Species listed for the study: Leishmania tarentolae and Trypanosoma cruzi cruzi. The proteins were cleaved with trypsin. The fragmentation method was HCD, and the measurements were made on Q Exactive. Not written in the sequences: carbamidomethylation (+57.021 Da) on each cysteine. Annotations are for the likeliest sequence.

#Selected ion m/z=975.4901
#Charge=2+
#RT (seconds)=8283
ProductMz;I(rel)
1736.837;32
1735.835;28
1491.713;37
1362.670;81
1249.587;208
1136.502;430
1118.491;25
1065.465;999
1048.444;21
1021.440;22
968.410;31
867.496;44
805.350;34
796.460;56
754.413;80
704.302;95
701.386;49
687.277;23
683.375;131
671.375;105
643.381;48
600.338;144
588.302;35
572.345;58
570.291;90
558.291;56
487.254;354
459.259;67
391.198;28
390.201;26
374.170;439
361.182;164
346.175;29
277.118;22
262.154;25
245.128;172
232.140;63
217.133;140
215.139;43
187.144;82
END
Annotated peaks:
232.140 y2
361.182 y3
704.302 y6
805.350 y7
968.410 y8
1065.465 y9
1136.502 y10
1249.587 y11
1362.670 y12
1491.713 y13
1735.835 y15
215.139 b2
459.259 b4
588.302 b5
701.386 b6
687.277 y6-NH3
1048.444 y9-NH3
1118.491 y10-H2O
570.291 b5-H2O
683.375 b6-H2O
796.460 b7-H2O
867.496 b8-H2O
187.144 a2
217.133 int PF-CO
245.128 int PF
277.118 int FE
374.170 int PFE
390.201 int FEL
487.254 int LPFE
600.338 int PFELL
671.375 int PFELLA
1736.837 y15+i
Sequence: TLPFELLAPYTPMDEGR (99%)
PTMs: none | Elemental formula: C89H136N20O27S | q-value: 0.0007 | Source protein: Uncharacterized protein (LtaPh_2206691, A0A640KGV0) | Residues: 232-248 | Taxon: Leishmania tarentolae | Observed mass: 1948.966 Da | Order not shown by the fragments: T1-L2, P3-F4, P12-D14, G16-R17